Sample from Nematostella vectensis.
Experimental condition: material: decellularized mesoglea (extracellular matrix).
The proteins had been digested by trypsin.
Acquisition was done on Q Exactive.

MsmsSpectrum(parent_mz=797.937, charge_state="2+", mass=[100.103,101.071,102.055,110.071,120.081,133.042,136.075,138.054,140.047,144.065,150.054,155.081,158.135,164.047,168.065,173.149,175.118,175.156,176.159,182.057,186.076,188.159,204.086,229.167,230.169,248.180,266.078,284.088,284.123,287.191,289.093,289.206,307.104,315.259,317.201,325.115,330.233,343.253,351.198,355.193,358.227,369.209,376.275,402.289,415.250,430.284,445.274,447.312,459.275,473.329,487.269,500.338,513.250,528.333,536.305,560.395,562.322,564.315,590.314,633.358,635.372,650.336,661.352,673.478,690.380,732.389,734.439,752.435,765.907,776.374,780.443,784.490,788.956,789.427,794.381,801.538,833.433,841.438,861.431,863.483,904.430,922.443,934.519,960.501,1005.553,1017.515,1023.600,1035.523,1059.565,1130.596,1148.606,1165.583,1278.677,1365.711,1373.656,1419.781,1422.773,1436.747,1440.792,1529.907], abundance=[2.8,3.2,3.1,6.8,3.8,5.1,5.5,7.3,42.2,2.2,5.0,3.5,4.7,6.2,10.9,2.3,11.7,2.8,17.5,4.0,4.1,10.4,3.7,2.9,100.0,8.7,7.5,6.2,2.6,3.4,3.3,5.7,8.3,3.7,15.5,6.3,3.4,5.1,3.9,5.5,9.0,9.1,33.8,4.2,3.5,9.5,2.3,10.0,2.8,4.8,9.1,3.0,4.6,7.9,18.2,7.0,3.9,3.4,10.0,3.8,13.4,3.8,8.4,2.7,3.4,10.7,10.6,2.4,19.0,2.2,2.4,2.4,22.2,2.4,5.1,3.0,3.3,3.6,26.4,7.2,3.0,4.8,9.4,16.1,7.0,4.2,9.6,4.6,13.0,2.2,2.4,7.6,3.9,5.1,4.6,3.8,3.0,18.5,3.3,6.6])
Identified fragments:
E immonium: 102.055
C(cam) immonium: 133.042
whole tag: 230.169
a_1: 289.206
b_1: 317.201
y_1: 376.275
a_2: 402.289
b_2: 430.284
y_2: 536.305
a_3: 562.322
b_3: 590.314
a_4: 633.358
y_3: 635.372
b_4: 661.352
b_5: 732.389
y_4: 734.439
parent-17(2+): 789.427
a_6: 833.433
b_6: 861.431
y_5: 863.483
y_6: 934.519
b_7: 960.501
y_7: 1005.553
b_8: 1059.565
y_8: 1165.583
y_9: 1278.677
Leading candidate: (+229.16)-SLC(+57.02)AAEVVC(+57.02)K(+229.16)
Confidence: firm
PTMs: a TMT 6/10/11-plex tag on the N-terminus, carbamidomethylation on C3, carbamidomethylation on C9 and a TMT 6/10/11-plex tag on K10; Molecular formula: C62[13C]8H121N15[15N]2O20S2; Theoretical neutral mass: 1593.8624 Da; Intensity explained: 44%; Backbone bonds with an ion: 9 of 9; Protein's organism: Nematostella vectensis